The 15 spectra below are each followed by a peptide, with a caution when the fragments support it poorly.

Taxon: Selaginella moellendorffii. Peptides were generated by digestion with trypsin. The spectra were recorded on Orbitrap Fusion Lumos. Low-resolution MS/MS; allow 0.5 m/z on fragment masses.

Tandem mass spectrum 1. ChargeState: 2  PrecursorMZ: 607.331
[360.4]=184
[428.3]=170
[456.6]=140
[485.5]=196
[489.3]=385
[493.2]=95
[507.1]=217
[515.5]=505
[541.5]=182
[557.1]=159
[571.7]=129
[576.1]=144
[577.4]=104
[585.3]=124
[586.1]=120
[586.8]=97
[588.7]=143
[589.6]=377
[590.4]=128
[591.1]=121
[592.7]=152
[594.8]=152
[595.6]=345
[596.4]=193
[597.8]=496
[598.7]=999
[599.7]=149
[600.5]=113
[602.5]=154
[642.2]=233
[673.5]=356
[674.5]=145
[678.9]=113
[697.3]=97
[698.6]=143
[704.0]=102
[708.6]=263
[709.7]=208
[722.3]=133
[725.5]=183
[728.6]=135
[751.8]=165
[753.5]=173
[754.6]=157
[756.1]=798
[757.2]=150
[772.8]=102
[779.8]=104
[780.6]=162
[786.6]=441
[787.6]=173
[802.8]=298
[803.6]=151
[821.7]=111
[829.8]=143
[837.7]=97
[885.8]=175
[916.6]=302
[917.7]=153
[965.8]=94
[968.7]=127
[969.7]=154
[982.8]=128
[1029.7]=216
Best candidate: AILNEALEQGR
Reliability: 99%
Peak identities: 360.4 [y3] | 489.3 [y4] | 515.5 [y9++] | 541.5 [b5] | 598.7 [p-H2O++] | 602.5 [y5] | 673.5 [y6] | 674.5 [y6 isotope] | 708.6 [b7-NH3] | 725.5 [b7] | 916.6 [y8] | 917.7 [y8 isotope] | 1029.7 [y9]

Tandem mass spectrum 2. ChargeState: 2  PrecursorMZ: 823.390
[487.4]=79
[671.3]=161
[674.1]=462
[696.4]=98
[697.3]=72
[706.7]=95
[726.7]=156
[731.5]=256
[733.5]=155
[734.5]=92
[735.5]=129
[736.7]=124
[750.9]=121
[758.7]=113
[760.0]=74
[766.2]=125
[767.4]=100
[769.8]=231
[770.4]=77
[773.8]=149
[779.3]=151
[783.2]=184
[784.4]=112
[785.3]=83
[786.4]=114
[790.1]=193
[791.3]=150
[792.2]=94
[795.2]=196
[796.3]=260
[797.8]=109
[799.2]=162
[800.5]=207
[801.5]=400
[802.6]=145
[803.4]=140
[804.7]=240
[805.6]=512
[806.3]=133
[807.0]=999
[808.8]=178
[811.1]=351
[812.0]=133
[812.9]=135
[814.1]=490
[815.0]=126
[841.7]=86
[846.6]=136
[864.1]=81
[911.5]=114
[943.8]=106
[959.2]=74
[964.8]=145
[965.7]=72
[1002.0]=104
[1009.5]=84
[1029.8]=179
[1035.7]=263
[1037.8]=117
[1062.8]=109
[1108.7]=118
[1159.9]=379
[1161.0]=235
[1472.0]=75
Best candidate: LADPDVANDPSEFQK
Reliability: 90%
Peak identities: 674.1 [y12++] | 731.5 [y13++] | 735.5 [y6] | 779.3 [b8-NH3] | 796.3 [b8] | 814.1 [p-H2O++] | 911.5 [b9] | 1035.7 [y9]

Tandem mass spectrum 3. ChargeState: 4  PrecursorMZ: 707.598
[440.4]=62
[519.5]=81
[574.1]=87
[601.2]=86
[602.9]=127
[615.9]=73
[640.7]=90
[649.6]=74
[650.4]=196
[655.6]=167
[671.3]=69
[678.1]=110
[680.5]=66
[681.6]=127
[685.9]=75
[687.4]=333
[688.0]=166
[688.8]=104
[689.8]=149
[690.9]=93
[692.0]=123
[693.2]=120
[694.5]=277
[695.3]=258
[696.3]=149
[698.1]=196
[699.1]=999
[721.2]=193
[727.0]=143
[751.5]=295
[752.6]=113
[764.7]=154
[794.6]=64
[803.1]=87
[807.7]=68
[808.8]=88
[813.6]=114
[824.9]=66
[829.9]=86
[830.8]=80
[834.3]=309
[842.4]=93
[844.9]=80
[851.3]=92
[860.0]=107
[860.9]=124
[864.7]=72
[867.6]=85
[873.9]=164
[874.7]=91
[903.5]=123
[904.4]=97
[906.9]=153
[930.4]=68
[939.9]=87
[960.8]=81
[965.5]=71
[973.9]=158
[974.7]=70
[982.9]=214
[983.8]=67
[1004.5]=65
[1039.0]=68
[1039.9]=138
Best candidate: MQKPILLIHGEDDNNSGTLTMQSER
Reliability: 99%
Peak identities: 650.4 [y5] | 727.0 [y13++ or b20+++] | 751.5 [y6] | 752.6 [y6 isotope] | 803.1 [b14++] | 860.0 [b15++] | 903.5 [b16++] | 965.5 [y8] | 1004.5 [y9-H2O] | 1039.0 [b19++]

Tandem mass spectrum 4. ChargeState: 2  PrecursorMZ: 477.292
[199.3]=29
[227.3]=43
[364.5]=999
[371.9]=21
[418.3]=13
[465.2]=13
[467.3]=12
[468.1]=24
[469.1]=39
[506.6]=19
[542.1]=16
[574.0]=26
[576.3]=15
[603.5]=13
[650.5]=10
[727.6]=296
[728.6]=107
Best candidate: LLPEVVQR
Reliability: 60%
Next best: other - 40%
Peak identities: 199.3 [a2] | 227.3 [b2] | 364.5 [y6++] | 727.6 [y6] | 728.6 [y6 isotope]

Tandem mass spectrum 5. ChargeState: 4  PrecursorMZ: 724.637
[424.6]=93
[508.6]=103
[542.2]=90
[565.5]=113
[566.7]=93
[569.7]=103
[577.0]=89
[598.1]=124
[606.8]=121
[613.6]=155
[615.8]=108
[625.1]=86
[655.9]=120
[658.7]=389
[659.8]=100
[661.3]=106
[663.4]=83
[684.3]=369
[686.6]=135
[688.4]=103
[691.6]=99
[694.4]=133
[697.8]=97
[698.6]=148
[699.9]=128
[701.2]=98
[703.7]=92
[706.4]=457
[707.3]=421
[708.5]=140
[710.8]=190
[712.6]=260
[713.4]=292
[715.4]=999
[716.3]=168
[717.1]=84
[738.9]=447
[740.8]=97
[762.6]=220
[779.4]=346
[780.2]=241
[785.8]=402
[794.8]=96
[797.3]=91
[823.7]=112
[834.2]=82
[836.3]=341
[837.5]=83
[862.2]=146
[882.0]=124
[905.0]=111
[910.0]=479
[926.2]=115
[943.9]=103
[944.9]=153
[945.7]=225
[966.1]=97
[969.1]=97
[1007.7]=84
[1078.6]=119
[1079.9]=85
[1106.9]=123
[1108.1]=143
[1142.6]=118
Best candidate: ALEDLAAPLIAFLQNPQM[Oxidation]TAELKPER
Reliability: 90%
Peak identities: 542.2 [b5] | 658.7 [y11++] | 684.3 [b7] | 715.4 [y12++] | 779.4 [y13++] | 785.8 [y21+++] | 836.3 [y14++] | 944.9 [y16++] | 1007.7 [b10] | 1078.6 [b11] | 1106.9 [y19++]

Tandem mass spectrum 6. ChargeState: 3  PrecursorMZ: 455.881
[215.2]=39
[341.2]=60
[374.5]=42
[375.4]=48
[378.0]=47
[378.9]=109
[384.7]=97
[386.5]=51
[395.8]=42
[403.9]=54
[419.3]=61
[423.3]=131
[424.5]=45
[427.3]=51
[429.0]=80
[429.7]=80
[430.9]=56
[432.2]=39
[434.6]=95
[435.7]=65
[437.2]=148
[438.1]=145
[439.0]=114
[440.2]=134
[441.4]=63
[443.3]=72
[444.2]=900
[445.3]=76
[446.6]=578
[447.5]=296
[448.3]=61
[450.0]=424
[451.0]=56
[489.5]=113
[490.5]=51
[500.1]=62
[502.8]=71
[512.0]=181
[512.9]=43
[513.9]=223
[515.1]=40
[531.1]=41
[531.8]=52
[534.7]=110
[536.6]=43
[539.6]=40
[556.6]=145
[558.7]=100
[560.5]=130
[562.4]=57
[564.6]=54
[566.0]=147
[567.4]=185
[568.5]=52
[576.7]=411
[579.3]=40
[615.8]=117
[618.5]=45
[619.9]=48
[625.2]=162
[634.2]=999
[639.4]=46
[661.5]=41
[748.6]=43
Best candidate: VDEHHSTAWQR
Reliability: 99%
Peak identities: 215.2 [b2] | 384.7 [y9+++] | 443.3 [y7++] | 450.0 [p-H2O+++] | 489.5 [y3] | 512.0 [y8++] | 560.5 [y4] | 567.4 [y9-H2O++] | 576.7 [y9++] | 634.2 [y10++] | 661.5 [y5]

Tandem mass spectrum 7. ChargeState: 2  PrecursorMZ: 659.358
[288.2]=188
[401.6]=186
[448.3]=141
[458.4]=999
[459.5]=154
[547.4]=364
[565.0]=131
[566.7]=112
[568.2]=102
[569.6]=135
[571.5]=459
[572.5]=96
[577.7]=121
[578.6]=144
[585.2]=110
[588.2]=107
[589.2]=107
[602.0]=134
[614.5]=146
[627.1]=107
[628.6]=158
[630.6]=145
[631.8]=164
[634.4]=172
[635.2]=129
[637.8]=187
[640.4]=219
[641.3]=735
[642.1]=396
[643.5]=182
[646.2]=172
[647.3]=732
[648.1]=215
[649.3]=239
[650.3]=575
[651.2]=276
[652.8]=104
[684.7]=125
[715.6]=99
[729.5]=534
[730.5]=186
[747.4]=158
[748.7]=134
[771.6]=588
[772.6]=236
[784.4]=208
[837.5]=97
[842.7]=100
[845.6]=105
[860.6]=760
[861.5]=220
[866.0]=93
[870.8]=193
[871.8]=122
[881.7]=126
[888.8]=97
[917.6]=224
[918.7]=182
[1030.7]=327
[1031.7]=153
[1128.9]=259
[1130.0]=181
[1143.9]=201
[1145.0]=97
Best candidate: [Acetyl]-M[Oxidation]EEVSLLGLLR
Reliability: 99%
Peak identities: 288.2 [y2] | 401.6 [y3] | 448.3 [b3] | 458.4 [y4] | 459.5 [y4 isotope] | 547.4 [b4] | 565.0 [y10++] | 571.5 [y5] | 572.5 [y5 isotope] | 634.4 [b5] | 650.3 [p-H2O++] | 684.7 [y6] | 729.5 [b6-H2O] | 730.5 [b6-H2O isotope] | 747.4 [b6] | 771.6 [y7] | 772.6 [y7 isotope] | 860.6 [b7] | 861.5 [b7 isotope] | 870.8 [y8] | 871.8 [y8 isotope] | 917.6 [b8] | 1030.7 [b9] | 1031.7 [b9 isotope] | 1128.9 [y10] | 1130.0 [y10 isotope]

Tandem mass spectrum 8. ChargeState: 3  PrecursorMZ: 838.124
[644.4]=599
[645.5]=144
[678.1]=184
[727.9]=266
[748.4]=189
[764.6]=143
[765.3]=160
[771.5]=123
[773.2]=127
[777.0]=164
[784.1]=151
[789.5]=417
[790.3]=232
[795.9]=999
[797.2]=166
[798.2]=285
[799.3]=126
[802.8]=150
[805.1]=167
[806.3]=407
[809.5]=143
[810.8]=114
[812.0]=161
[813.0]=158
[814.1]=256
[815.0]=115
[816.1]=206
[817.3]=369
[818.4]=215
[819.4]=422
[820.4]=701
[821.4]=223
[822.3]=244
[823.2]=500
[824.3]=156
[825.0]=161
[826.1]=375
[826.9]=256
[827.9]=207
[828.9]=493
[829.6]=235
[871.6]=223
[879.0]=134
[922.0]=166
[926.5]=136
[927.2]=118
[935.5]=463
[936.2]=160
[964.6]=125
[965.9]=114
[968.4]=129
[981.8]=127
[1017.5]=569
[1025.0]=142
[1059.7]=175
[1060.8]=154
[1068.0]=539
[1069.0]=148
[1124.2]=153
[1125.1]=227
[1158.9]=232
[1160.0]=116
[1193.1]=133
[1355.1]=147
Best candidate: KHLTPFLPSHPVVSTGGIPPSSEK
Reliability: 99%
Peak identities: 644.4 [y6] | 645.5 [y6 isotope] | 678.1 [y14++ or b12++] | 795.9 [y23+++] | 871.6 [y9] | 935.5 [b18++] | 1017.5 [y20++] | 1059.7 [y11] | 1068.0 [y21++] | 1124.2 [y22++] | 1158.9 [b10 or y12]

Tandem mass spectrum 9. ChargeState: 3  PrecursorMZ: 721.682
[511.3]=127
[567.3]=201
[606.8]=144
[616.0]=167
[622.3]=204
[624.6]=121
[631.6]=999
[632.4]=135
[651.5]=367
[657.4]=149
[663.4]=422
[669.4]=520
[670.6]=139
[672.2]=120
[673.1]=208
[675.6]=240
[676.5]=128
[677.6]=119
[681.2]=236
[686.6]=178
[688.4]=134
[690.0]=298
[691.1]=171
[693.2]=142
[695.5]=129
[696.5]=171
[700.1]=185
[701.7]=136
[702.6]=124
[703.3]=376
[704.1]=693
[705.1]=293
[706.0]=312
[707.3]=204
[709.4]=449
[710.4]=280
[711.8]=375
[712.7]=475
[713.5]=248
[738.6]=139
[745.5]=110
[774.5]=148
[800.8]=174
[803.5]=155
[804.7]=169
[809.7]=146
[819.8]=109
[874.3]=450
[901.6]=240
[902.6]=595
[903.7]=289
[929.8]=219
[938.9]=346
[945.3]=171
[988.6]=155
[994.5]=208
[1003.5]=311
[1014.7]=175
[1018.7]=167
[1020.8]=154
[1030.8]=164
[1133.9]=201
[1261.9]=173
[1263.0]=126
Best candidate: SAEEEEKVPGSSEETEAVKK
Reliability: 99%
Peak identities: 616.0 [b12++] | 631.6 [y12++] | 657.4 [b6-H2O or y6-H2O] | 669.4 [y18+++] | 675.6 [y6] | 676.5 [y6 isotope] | 681.2 [y13++] | 803.5 [b7] | 804.7 [y7] | 809.7 [y15++] | 874.3 [y16++] | 902.6 [b8] | 903.7 [b8 isotope] | 938.9 [y17++] | 945.3 [b18++] | 1020.8 [y9] | 1261.9 [y12] | 1263.0 [y12 isotope]

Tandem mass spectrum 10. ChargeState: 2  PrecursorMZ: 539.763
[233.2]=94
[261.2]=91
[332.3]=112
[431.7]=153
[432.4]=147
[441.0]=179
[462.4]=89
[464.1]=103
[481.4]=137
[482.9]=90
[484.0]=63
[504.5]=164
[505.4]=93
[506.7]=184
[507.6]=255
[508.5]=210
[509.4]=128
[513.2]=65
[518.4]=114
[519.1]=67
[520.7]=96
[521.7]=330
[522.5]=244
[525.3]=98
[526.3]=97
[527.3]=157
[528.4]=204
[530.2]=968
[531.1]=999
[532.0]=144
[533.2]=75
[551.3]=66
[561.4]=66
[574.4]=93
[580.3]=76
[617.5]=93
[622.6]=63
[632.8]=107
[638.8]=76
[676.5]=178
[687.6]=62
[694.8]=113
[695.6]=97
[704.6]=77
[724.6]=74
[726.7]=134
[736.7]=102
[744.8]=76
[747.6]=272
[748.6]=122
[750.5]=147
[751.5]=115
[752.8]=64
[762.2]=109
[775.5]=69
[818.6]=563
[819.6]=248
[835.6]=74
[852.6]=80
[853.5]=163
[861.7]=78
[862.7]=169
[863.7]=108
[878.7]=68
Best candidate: M[Oxidation]IAADVSEAR
Reliability: 99%
Peak identities: 233.2 [a2] | 261.2 [b2] | 332.3 [b3] | 462.4 [y4] | 518.4 [b5] | 531.1 [p-H2O++] | 561.4 [y5] | 617.5 [b6] | 676.5 [y6] | 704.6 [b7] | 747.6 [y7] | 748.6 [y7 isotope] | 818.6 [y8] | 819.6 [y8 isotope]

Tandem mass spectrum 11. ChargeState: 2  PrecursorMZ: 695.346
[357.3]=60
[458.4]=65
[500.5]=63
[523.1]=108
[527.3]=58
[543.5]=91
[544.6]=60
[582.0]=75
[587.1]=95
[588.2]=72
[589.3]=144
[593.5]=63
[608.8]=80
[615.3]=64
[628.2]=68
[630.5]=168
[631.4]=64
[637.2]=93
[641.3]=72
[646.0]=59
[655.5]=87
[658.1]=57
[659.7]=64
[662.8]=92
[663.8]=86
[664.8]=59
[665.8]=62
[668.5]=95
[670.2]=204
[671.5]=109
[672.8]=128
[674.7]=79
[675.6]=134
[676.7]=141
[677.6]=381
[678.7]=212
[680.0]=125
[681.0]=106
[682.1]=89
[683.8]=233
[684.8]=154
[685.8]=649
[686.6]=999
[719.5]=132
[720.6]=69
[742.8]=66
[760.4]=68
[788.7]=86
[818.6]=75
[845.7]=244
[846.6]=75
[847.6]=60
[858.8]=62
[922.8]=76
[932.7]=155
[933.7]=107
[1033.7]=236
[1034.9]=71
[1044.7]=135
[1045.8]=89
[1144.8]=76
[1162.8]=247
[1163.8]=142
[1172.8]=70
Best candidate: NIETSGGTSPEVAK
Reliability: 99%
Peak identities: 357.3 [b3] | 458.4 [b4] | 543.5 [y5] | 582.0 [y12++] | 630.5 [y6] | 631.4 [y6 isotope] | 686.6 [p-H2O++] | 760.4 [b8] | 788.7 [y8] | 845.7 [y9] | 846.6 [y9 isotope] | 932.7 [y10] | 933.7 [y10 isotope] | 1033.7 [y11] | 1034.9 [y11 isotope] | 1162.8 [y12] | 1163.8 [y12 isotope] | 1172.8 [b12]

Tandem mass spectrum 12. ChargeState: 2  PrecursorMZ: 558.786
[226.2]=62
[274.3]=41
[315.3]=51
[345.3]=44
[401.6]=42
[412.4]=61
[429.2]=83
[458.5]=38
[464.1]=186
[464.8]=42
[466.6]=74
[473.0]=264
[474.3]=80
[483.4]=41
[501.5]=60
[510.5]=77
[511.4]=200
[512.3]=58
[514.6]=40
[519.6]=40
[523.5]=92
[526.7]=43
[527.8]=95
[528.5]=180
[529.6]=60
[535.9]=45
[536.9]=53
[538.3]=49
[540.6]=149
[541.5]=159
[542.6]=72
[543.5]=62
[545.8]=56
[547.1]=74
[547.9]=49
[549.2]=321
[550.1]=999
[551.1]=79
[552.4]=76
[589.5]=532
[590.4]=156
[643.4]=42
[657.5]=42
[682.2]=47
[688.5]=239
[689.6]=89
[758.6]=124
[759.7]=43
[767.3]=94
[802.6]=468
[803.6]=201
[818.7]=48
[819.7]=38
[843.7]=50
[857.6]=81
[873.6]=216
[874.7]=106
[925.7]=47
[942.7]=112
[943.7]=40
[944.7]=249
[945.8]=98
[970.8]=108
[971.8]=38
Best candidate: ATAANVDEAVR
Reliability: 99%
Peak identities: 226.2 [b3-H2O] | 274.3 [y2] | 315.3 [b4] | 345.3 [y3] | 412.4 [b5-NH3] | 429.2 [b5] | 464.1 [y9-H2O++] | 473.0 [y9++] | 510.5 [b6-H2O] | 511.4 [b6-NH3] | 512.3 [b6-NH3 isotope] | 523.5 [y10++] | 528.5 [b6] | 529.6 [b6 isotope] | 550.1 [p-H2O++] | 589.5 [y5] | 590.4 [y5 isotope] | 643.4 [b7] | 688.5 [y6] | 689.6 [y6 isotope] | 802.6 [y7] | 803.6 [y7 isotope] | 843.7 [b9] | 873.6 [y8] | 874.7 [y8 isotope] | 942.7 [b10] | 943.7 [b10 isotope] | 944.7 [y9] | 945.8 [y9 isotope]

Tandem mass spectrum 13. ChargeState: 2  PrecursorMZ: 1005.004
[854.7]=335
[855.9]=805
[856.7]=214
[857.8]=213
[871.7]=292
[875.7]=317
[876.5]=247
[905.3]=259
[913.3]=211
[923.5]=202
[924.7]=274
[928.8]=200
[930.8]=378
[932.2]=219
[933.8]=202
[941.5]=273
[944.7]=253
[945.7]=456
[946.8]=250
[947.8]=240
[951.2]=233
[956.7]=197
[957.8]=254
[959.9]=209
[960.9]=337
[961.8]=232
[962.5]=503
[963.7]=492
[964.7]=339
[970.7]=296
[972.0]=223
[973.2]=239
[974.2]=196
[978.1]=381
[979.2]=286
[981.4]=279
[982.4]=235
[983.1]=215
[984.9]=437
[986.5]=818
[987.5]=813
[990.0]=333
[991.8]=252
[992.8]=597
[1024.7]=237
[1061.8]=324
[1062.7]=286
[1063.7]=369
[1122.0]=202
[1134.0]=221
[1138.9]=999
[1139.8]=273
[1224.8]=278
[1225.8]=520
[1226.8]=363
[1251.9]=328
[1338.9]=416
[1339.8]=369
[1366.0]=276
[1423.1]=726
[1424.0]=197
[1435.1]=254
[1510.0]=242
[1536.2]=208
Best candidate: VNEMLGNINTSSALAAFEK
Reliability: 90%
Peak identities: 854.7 [b8-NH3] | 871.7 [b8] | 1024.7 [y10] | 1138.9 [y11] | 1139.8 [y11 isotope] | 1251.9 [y12] | 1366.0 [y13] | 1423.1 [y14] | 1424.0 [y14 isotope] | 1536.2 [y15]

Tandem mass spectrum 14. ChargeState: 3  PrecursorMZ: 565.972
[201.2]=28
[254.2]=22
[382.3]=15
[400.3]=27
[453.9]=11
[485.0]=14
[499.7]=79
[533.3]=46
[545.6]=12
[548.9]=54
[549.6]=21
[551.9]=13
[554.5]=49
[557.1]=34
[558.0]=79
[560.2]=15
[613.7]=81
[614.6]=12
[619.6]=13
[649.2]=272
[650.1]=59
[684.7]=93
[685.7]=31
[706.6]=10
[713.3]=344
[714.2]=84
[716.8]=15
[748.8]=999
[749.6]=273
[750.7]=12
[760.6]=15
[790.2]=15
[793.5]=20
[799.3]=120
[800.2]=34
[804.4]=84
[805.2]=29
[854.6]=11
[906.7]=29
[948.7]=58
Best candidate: VTAGAAEKPM[Oxidation]ITVTYK
Reliability: 99%
Peak identities: 201.2 [b2] | 254.2 [b3-H2O] | 400.3 [b5] | 548.9 [y9++] | 613.7 [y10++] | 649.2 [y11++] | 684.7 [y12++ or b14-H2O++] | 713.3 [y13++] | 748.8 [y14++] | 799.3 [y15++]

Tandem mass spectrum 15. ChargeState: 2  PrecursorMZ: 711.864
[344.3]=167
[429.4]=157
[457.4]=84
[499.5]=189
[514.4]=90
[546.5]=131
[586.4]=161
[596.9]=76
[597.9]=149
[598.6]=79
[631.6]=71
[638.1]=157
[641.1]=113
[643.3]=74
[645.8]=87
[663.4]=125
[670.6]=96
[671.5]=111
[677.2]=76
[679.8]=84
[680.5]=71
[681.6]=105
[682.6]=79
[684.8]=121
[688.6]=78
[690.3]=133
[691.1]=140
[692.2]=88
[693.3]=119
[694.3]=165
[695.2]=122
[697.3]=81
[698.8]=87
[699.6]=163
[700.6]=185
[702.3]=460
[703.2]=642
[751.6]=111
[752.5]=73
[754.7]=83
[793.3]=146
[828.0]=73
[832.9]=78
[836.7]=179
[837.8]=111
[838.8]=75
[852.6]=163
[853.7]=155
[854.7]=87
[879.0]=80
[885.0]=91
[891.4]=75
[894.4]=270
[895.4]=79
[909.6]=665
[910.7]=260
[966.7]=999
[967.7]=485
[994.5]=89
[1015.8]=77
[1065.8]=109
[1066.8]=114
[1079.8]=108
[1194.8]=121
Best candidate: IDDIGPLLM[Oxidation]EYK
Reliability: 99%
Peak identities: 344.3 [b3] | 429.4 [a4] | 457.4 [b4] | 514.4 [b5] | 586.4 [y4] | 597.9 [y10++] | 703.2 [p-H2O++] | 909.6 [y7] | 910.7 [y7 isotope] | 966.7 [y8] | 967.7 [y8 isotope] | 1079.8 [y9] | 1194.8 [y10]